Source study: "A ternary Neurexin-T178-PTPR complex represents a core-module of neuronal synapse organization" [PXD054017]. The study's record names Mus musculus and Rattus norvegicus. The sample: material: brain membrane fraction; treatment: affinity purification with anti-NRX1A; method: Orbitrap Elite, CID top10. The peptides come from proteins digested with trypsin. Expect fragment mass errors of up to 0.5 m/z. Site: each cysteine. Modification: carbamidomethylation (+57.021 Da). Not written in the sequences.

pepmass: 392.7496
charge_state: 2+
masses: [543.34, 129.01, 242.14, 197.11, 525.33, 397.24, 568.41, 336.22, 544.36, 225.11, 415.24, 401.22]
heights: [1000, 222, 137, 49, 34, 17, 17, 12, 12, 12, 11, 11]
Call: KLPGELK (0.90)
Elemental formula: C36H65N9O10 | Precursor error: -1.0 ppm | Cleavages seen: 1 of 6 | Source protein: Flavodoxin-like fold domain-containing protein (AABR07044714.1, A0A8I6AJF3) | Residues: 316-322 | Species: Rattus norvegicus | Neutral mass: 783.485 Da
Peak labels:
y5	543.34
b2	242.14
y1-H2O	129.01
y5 13C	544.36